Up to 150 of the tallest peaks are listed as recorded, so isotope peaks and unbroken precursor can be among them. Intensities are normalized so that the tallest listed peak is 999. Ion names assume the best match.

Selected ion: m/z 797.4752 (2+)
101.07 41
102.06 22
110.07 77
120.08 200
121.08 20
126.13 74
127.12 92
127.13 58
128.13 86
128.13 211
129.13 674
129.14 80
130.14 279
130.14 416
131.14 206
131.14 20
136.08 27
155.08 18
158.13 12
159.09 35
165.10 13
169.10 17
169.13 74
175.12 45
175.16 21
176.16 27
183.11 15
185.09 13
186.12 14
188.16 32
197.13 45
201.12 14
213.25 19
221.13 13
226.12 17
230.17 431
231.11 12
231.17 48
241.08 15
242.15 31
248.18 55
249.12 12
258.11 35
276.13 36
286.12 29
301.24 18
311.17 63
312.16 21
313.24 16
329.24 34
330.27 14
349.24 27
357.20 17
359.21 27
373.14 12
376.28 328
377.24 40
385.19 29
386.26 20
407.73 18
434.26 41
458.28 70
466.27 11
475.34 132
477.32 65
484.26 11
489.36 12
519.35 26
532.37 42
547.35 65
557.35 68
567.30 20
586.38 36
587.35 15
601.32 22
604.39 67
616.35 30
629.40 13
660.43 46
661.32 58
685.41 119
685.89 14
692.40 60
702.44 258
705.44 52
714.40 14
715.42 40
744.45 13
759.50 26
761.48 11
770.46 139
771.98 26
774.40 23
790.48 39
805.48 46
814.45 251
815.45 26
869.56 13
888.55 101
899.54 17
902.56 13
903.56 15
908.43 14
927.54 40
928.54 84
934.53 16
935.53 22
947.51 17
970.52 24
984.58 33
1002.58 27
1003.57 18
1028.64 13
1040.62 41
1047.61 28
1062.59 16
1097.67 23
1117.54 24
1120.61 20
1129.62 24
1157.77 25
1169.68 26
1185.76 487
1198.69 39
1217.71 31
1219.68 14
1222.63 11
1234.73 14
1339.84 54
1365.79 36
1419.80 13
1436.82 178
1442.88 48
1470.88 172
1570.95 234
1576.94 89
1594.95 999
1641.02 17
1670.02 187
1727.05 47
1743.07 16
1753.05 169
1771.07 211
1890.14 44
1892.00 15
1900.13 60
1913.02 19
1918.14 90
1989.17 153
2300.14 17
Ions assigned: 376.28 y1, 475.34 y2, 532.37 y3, 692.40 y4, 805.48 y5, 934.53 y6, 1047.61 y7, 1217.71 y9, 377.24 b1, 434.26 b2, 547.35 b3, 660.43 b4, 902.56 b6, 1062.59 b7, 349.24 a1, 519.35 a3, 102.06 immonium E, 120.08 immonium F, 230.17 intact tag, 126.13 reporter, 127.12 reporter, 127.13 reporter, 128.13 reporter, 128.13 reporter, 129.13 reporter, 129.14 reporter, 130.14 reporter, 130.14 reporter, 131.14 reporter, 131.14 reporter, 121.08 immonium F 13C, 231.17 intact tag 13C
Leading candidate: [+229.1629]-FGLLEIC[+57.0215]GVK[+229.1629]
ID confidence: high
PTMs: a TMT 6/10/11-plex tag on the N-terminus, carbamidomethylation on C7 and a TMT 6/10/11-plex tag on K10 | Chemical formula: C68[13C]8H126N14[15N]2O18S | Monoisotopic mass: 1592.9366 Da | Matched intensity: 37% | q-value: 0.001 | Taxon: Homo sapiens | Termini: one end was not made by the enzyme | Stretches of unproven order: none

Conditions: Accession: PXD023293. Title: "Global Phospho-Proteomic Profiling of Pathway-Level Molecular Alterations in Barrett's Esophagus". This sample is of Homo sapiens origin. Recorded for this sample: material: esophageal biopsy; multiplexed: Barrett's esophagus, paired adjacent normal and non-Barrett's control biopsies. Digested with trypsin. Acquisition was done on Q Exactive HF-X. Multiply charged fragments may be listed at their singly charged m/z, since the data were charge-deconvoluted.